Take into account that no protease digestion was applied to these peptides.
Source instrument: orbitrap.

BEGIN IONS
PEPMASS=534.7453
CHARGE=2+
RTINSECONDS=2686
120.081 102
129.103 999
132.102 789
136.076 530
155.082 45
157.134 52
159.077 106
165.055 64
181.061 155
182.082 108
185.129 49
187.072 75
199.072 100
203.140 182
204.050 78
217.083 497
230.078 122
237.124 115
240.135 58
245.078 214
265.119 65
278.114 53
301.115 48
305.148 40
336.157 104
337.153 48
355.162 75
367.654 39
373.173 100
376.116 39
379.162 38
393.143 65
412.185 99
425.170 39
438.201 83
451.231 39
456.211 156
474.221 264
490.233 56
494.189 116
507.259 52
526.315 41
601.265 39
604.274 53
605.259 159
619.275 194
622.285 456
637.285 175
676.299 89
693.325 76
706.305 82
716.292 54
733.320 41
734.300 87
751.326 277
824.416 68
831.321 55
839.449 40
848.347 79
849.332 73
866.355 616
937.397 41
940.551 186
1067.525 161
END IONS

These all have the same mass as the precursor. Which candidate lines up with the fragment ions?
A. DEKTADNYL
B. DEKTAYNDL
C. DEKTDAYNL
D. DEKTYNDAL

D
Matched b and y ions: 6 for A, 6 for B, 7 for C and 10 for D.

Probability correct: 99%
Fragment ions: 132.102 y1, 136.076 imm Y, 159.077 internal-DA-CO, 185.129 y2-H2O, 187.072 internal-DA, 203.140 y2, 217.083 a2, 230.078 internal-ND, 237.124 internal-TY-CO, 245.078 b2, 265.119 internal-TY, 278.114 internal-YN, 301.115 internal-NDA, 355.162 b3-H2O, 367.654 b6-NH3++, 373.173 b3, 379.162 internal-TYN, 393.143 internal-YND, 425.170 b7-NH3++, 456.211 b4-H2O, 474.221 b4, 494.189 internal-TYND, 507.259 internal-KTYN, 619.275 b5-H2O, 637.285 b5, 733.320 b6-H2O, 734.300 b6-NH3, 751.326 b6, 824.416 y7, 848.347 b7-H2O, 849.332 b7-NH3, 866.355 b7, 937.397 b8